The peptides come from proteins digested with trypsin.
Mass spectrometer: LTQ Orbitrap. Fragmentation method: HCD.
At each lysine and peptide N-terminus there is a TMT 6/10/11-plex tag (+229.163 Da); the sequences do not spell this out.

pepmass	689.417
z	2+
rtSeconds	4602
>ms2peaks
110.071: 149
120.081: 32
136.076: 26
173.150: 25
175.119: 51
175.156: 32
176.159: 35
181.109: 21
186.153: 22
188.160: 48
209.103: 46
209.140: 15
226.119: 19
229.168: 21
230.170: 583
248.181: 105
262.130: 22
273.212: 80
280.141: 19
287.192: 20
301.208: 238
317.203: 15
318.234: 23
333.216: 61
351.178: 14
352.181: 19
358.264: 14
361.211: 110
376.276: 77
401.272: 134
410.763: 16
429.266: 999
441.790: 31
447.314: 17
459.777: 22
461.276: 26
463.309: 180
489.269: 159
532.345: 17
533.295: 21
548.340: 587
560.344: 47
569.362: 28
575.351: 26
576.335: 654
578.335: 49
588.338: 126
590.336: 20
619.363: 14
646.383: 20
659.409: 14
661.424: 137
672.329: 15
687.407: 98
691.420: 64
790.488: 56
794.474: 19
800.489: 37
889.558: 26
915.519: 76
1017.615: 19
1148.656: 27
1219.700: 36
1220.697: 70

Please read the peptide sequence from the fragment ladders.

The 2+ precursor ion, m/z 689.417, has neutral mass 1376.819 Da.

The y series is read from the C-terminus and starts from water plus a proton (19.018):
y1 376.276: +357.258 = K(+229.16)
y2 463.309: +87.033 = S
y3 578.335: +115.026 = D
y4 691.420: +113.085 = L/I
y5 790.488: +99.068 = V
y6 889.558: +99.070 = V
y7 1017.615: +128.057 = Q
From: last y ion; to: whole peptide (MH+); difference: 360.21 = M with the terminal +229.16

b series from the N-terminal end, starting value H+ (1.007):
b1 361.211: +360.204 = M with the terminal +229.16
b2 489.269: +128.058 = Q
b3 588.338: +99.069 = V
b4 687.407: +99.069 = V
b5 800.489: +113.082 = L/I
b6 915.519: +115.030 = D
Gap from the last b ion to MH+ - H2O: 444.30 = possibly K(+229.16) + S

Result: MQVVLDSK, 1376.810 Da (calculated). The steps do not tell L from I, so the letters chosen there are not shown by the ladders.

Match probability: 0.99
Labelled peaks: 230.170 is intact tag; 463.309 is y2; 489.269 is b2; 588.338 is b3; 361.211 is b1; 687.407 is b4; 376.276 is y1; 915.519 is b6; 691.420 is y4; 333.216 is a1; 790.488 is y5; 578.335 is y3; 560.344 is a3; 800.489 is b5; 461.276 is a2; 889.558 is y6; 1017.615 is y7; 358.264 is y1-18; 659.409 is a4